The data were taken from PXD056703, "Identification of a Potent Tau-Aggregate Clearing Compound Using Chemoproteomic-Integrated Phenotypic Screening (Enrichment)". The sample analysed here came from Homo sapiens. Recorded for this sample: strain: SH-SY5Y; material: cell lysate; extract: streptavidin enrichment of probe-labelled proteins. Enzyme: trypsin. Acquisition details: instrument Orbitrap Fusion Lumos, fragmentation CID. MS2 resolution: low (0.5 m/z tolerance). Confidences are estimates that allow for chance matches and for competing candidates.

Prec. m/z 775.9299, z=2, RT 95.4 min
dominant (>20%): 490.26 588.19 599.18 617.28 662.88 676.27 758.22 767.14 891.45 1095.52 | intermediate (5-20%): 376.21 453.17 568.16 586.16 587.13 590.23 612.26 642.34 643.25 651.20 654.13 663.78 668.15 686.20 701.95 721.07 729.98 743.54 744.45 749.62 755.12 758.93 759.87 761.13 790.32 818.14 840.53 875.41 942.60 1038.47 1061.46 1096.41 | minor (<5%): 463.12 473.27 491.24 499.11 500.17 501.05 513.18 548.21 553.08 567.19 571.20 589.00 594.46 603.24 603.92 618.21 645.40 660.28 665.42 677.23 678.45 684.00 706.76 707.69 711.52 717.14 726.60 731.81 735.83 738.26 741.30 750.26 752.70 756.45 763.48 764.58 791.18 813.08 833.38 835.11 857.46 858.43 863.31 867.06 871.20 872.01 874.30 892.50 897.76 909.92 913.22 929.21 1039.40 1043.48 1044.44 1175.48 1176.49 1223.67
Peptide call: LLTQGFTNWNK(+229.16)
Confidence in the match: 99%
PTMs: a TMT 6/10/11-plex tag on K11; Elemental formula: C69[13C]4H112N17[15N]O19; Calculated monoisotopic mass: 1549.8456 Da; Explained intensity: 42%; Protein match: SWI/SNF-related matrix-associated actin-dependent regulator of chromatin subfamily A member 5 (SMARCA5, O60264); Protein's organism: Homo sapiens; Measured neutral mass: 1549.845 Da; Residues whose order the peaks leave open: none
Identified fragments: 376.21 y_1+ | 473.27 y_2-NH3+ | 490.26 y_2+ | 491.24 y_2+ iso1 | 513.18 b_5+ | 612.26 y_8++ | 642.34 b_6-H2O+ | 643.25 b_6-NH3+ | 660.28 b_6+ | 662.88 y_9++ | 676.27 y_3+ | 677.23 y_3+ iso1 | 767.14 precursor-H2O++ | 790.32 y_4+ | 791.18 y_4+ iso1 | 857.46 b_8-H2O+ | 858.43 b_8-NH3+ | 875.41 b_8+ | 891.45 y_5+ | 892.50 y_5+ iso1 | 1038.47 y_6+ | 1039.40 y_6+ iso1 | 1043.48 b_9-H2O+ | 1061.46 b_9+ | 1095.52 y_7+ | 1096.41 y_7+ iso1 | 1175.48 b_10+ | 1176.49 b_10+ iso1 | 1223.67 y_8+